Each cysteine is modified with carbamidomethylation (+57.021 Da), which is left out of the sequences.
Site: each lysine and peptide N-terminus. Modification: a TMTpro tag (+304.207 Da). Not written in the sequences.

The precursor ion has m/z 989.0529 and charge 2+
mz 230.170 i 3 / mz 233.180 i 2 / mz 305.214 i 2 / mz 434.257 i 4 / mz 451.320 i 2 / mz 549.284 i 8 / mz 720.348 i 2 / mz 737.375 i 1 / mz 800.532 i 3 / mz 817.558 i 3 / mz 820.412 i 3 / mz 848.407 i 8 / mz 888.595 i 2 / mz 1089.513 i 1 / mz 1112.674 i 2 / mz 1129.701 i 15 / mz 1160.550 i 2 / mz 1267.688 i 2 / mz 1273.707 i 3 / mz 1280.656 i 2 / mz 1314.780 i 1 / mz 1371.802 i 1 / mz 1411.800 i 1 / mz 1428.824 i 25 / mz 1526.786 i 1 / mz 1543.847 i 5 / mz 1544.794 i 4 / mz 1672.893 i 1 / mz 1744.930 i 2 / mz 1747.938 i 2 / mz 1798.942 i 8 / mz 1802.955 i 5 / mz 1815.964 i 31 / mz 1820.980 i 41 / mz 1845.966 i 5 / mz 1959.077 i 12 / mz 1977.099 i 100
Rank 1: EDGGGQPGSAPLRK
Match probability: 0.99
Modified residues: only the fixed ones
Monoisotopic mass: 1976.0936 Da
Precursor mass error: -1.2 ppm
Intensity explained: 61%
Backbone bonds with an ion: 9 of 13
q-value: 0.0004
Measured neutral mass: 1976.091 Da
Residues whose order the peaks leave open: P7-S9, P11-R13
Fragment annotation:
  305.214 intact tag
  434.257 b1
  451.320 y1
  549.284 b2
  720.348 b5
  800.532 y4-NH3
  817.558 y4
  820.412 a6
  848.407 b6
  888.595 y5
  1089.513 b9
  1112.674 y8-NH3
  1129.701 y8
  1160.550 b10
  1314.780 y10
  1371.802 y11
  1411.800 y12-NH3
  1428.824 y12
  1526.786 b13
  1543.847 y13
  1977.099 parent

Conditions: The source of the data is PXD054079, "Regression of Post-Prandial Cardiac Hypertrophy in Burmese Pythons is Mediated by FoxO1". Species: Python bivittatus. Experimental condition: material: heart ventricle tissue; mixed: pooled feeding timepoints (TMT multiplex). Digestion enzyme: trypsin. The instrument used was Q Exactive HF-X. Charge deconvolution was applied to those fragments whose charge was readable.